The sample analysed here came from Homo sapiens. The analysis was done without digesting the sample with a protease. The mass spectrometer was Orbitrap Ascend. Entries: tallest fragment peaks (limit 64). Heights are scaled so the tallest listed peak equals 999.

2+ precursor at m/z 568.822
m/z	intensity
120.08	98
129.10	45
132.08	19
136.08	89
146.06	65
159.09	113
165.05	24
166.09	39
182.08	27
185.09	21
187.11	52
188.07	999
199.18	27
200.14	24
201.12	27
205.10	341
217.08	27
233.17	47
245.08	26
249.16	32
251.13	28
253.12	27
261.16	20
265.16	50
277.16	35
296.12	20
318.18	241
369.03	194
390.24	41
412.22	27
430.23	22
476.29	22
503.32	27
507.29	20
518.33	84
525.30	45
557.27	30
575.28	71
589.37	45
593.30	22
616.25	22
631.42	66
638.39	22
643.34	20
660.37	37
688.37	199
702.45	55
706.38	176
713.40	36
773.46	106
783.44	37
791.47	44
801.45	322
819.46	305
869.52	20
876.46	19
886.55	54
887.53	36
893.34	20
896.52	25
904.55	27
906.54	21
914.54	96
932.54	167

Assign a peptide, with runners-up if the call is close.
1. ETAKYLILW (0.99)

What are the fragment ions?
205.10 → y1
801.45 → b7-H2O
819.46 → b7
318.18 → y2
688.37 → b6-H2O
706.38 → b6
932.54 → b8
159.09 → imm W
914.54 → b8-H2O
136.08 → imm Y
518.33 → KYLI internal
575.28 → b5-H2O
791.47 → a7
390.24 → YLI internal
277.16 → YL internal
249.16 → YL-CO internal
904.55 → a8
412.22 → b4-H2O
503.32 → YLIL internal
200.14 → AK internal
476.29 → AKYL internal
593.30 → b5
430.23 → b4
906.54 → y7

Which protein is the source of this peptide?
Hsp90 co-chaperone Cdc37-like 1 (CDC37L1, Q7L3B6), residues 192 to 200.